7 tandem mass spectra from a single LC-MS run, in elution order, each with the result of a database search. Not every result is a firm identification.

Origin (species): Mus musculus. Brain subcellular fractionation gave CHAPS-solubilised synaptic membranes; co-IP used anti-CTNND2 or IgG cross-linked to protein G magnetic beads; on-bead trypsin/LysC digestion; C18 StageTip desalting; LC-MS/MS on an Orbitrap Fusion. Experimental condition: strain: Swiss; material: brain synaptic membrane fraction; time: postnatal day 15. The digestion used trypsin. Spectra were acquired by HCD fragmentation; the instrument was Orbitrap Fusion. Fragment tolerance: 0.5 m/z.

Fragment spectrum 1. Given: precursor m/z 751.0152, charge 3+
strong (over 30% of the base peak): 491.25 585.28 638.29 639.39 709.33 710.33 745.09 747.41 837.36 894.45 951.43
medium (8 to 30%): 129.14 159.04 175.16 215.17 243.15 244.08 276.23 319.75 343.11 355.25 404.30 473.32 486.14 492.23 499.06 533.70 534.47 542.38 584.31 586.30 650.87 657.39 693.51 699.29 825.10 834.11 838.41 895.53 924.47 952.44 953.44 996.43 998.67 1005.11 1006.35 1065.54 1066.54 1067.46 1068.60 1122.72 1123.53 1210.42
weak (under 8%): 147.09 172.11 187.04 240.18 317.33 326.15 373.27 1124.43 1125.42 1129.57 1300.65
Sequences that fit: {"IEKDVGGNNGGSGN[Deamidated]GGGAAFSQTR": "80%", "IEKDVGGNN[Deamidated]GGSGNGGGAAFSQTR": "15%"}
These differ only in where the modification sits.
Annotated peaks (best match): 175.16 -> y1, 215.17 -> a2, 243.15 -> b2, 276.23 -> y2, 319.75 -> y5(2+), 343.11 -> a3, 355.25 -> y6(2+), 404.30 -> y3, 486.14 -> b4, 491.25 -> y4, 492.23 -> y4 M+1, 533.70 -> y11(2+), 584.31 -> b13-H2O(2+), 585.28 -> b5, 586.30 -> b5 M+1, 638.29 -> y5, 639.39 -> y5 M+1, 650.87 -> b14(2+), 699.29 -> b7, 709.33 -> y6, 710.33 -> y6 M+1, 745.09 -> precursor-H2O(3+), 834.11 -> y19(2+), 837.36 -> y8, 838.41 -> y8 M+1, 894.45 -> y9, 895.53 -> y9 M+1, 924.47 -> b21(2+), 951.43 -> y10, 952.44 -> y10 M+1, 1005.11 -> y22(2+), 1066.54 -> y11, 1123.53 -> y12, 1124.43 -> y12 M+1, 1210.42 -> y13, 1300.65 -> b14

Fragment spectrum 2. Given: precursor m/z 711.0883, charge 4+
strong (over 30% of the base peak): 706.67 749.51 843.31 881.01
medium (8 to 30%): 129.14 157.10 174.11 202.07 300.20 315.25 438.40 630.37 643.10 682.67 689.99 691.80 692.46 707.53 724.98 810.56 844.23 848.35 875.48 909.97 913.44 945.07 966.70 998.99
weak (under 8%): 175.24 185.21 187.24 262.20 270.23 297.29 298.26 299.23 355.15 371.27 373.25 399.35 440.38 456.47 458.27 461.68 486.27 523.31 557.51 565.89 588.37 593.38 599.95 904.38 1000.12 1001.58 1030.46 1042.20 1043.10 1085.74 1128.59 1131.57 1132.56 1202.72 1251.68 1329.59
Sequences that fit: {"NSLSDDRLETQSLPSRS[Phospho]PPGTPNHR": "85%", "NSLSDDRLETQSLPS[Phospho]RSPPGTPNHR": "5%"}
These differ only in where the modification sits.
Formula: C113H186N39O45P | Theoretical neutral mass: 2840.3203 Da | Backbone bonds with an ion: 10 of 24
Annotated peaks (best match): 174.11 -> a2, 185.21 -> b2-NH3, 202.07 -> b2, 262.20 -> y4(2+), 297.29 -> b3-H2O, 315.25 -> b3, 438.40 -> y8(2+), 461.68 -> y12(3+), 523.31 -> y4, 599.95 -> y10(2+), 630.37 -> b11(2+), 643.10 -> y12-H3PO4(2+), 691.80 -> y12(2+), 706.67 -> precursor-H2O(4+), 843.31 -> y22(3+), 848.35 -> y23-H3PO4(3+), 875.48 -> y8, 881.01 -> y23(3+), 909.97 -> y24(3+), 1030.46 -> b9, 1131.57 -> b10, 1132.56 -> b10 M+1, 1329.59 -> b12-NH3

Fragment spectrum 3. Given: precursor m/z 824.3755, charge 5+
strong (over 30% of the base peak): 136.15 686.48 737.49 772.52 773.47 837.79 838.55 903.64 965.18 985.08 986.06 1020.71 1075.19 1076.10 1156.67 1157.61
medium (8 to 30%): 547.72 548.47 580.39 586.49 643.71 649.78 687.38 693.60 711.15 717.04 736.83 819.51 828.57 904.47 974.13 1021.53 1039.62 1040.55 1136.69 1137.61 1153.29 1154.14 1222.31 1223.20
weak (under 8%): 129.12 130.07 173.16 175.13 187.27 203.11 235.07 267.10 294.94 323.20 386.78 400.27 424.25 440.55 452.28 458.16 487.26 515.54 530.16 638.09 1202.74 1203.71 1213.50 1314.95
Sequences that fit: {"DKAHHPLSGSPEENSSTATMAYMMATPARAEPSNSEASR via the M+1 peak": "98%"}
Formula: C168H266N52O63S3 | Theoretical neutral mass: 4115.8371 Da | Backbone bonds with an ion: 13 of 38
Annotated peaks: 136.15 -> immonium Y, 175.13 -> y1, 400.27 -> b7(2+), 452.28 -> b4, 638.09 -> y12(2+), 649.78 -> b19(3+), 686.48 -> b6 or y13(2+), 693.60 -> b13(2+) or b20(3+), 717.04 -> b21(3+), 736.83 -> y14(2+), 772.52 -> y15(2+), 837.79 -> b16(2+) or y16(2+), 903.64 -> y17(2+), 965.18 -> b19-H2O(2+), 974.13 -> b19(2+), 985.08 -> y18(2+), 1020.71 -> y19(2+), 1039.62 -> b20(2+), 1075.19 -> b21(2+), 1136.69 -> y21(2+), 1156.67 -> b22(2+), 1203.71 -> y11, 1222.31 -> b23(2+)

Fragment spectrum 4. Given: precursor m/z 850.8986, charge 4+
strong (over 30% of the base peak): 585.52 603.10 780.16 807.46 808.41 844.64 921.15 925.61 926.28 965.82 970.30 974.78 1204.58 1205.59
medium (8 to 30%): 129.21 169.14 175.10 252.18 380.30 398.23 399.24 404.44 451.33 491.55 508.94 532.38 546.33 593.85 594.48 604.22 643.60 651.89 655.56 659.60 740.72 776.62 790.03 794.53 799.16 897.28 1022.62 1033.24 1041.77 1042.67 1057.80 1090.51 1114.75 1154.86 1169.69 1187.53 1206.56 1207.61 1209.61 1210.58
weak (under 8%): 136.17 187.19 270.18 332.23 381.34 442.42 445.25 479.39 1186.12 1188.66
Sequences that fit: {"KASGTTAQSSSSESEDGDEDLIPATQPSTYALR via the M+1 peak": "60%"}
Annotated peaks: 136.17 -> immonium Y, 175.10 -> y1, 404.44 -> y7(2+), 445.25 -> b5, 546.33 -> b6, 603.10 -> y11(2+), 655.56 -> b14(2+), 659.60 -> y12(2+), 807.46 -> y7, 808.41 -> y7 M+1, 1041.77 -> b21(2+), 1090.51 -> y10-NH3, 1187.53 -> y11-NH3, 1204.58 -> y11, 1205.59 -> y11 M+1

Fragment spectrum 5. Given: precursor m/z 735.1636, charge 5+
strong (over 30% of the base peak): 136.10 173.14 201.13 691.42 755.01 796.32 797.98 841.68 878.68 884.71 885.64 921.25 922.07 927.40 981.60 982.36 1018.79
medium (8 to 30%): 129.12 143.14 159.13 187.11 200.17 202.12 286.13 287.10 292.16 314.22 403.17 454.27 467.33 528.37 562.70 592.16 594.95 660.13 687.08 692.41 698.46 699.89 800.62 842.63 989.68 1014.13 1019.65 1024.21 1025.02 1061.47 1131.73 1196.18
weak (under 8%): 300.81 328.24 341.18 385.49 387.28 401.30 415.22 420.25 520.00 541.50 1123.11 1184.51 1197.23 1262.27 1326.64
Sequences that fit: {"SLLSAQQYQEMEGNLHQLSNPLGYRDLQSHGR via the M+2 peak": "95%"}
Formula: C156H245N49O52S | Theoretical neutral mass: 3668.7754 Da | Backbone bonds with an ion: 15 of 31
Annotated peaks: 136.10 -> immonium Y, 173.14 -> a2, 201.13 -> b2, 286.13 -> a3, 300.81 -> b6(2+), 314.22 -> b3, 401.30 -> b4, 454.27 -> b5-H2O, 594.95 -> y10(2+), 660.13 -> y17(3+), 699.89 -> y12(2+), 755.01 -> y20(3+), 797.98 -> y21(3+), 800.62 -> y14(2+), 841.68 -> y22(3+), 884.71 -> y23(3+), 921.25 -> y16(2+), 927.40 -> y24(3+), 981.60 -> y25(3+), 989.68 -> y17(2+), 1131.73 -> y20(2+) or y9, 1196.18 -> y21(2+)

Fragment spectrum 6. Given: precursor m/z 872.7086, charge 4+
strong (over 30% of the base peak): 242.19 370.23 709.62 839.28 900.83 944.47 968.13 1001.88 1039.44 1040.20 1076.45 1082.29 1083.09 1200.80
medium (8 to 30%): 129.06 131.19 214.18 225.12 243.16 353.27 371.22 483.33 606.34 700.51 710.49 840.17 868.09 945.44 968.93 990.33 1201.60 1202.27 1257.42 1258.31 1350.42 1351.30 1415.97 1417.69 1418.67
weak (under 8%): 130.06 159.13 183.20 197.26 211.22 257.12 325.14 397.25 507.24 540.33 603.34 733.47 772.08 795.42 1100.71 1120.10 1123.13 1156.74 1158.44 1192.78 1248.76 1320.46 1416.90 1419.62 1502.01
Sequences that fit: {"LQQLTAMWLSDNQSKPLIPLQKETDTETQK via the M+3 peak": "90%"}
Formula: C152H250N40O51S | Theoretical neutral mass: 3483.7919 Da | Backbone bonds with an ion: 13 of 29
Annotated peaks: 129.06 -> y1-H2O, 159.13 -> immonium W, 214.18 -> a2, 225.12 -> b2-NH3, 242.19 -> b2, 257.12 -> y2-H2O, 353.27 -> b3-NH3, 370.23 -> b3, 371.22 -> b3 M+1, 483.33 -> b4, 540.33 -> y9(2+), 606.34 -> y5, 709.62 -> y12(2+), 733.47 -> y19(3+), 772.08 -> y20(3+), 900.83 -> y23(3+), 944.47 -> y24(3+), 968.13 -> y25(3+), 1001.88 -> y26(3+), 1039.44 -> y27(3+), 1082.29 -> y28(3+), 1200.80 -> y21(2+), 1257.42 -> y22(2+), 1350.42 -> y23(2+), 1415.97 -> y24(2+), 1417.69 -> y12, 1418.67 -> y12 M+1, 1502.01 -> y26(2+)

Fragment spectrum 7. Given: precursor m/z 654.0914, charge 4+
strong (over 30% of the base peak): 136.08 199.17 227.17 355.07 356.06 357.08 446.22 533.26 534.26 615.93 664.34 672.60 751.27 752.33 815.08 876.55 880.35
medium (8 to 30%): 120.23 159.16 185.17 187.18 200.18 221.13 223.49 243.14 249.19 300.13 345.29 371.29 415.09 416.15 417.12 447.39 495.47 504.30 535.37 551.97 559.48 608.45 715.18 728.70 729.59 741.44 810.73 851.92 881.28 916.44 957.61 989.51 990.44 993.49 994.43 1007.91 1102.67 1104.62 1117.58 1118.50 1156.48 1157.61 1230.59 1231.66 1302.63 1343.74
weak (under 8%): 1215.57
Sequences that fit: {"IIPNHELVGELAGLYLESMSPSSR via the M+1 peak": "99%"}
Formula: C115H186N30O37S | Theoretical neutral mass: 2611.3316 Da | Backbone bonds with an ion: 12 of 23
Annotated peaks: 136.08 -> immonium Y, 199.17 -> a2, 227.17 -> b2, 446.22 -> y4, 447.39 -> y4 M+1, 533.26 -> y5, 534.26 -> y5 M+1, 551.97 -> b10(2+), 608.45 -> b11(2+), 664.34 -> y6, 672.60 -> b13(2+), 751.27 -> y7, 752.33 -> y7 M+1, 810.73 -> b15(2+), 880.35 -> y8, 881.28 -> y8 M+1, 916.44 -> b8, 993.49 -> y9, 994.43 -> y9 M+1, 1102.67 -> b10, 1156.48 -> y10, 1215.57 -> b11, 1343.74 -> b13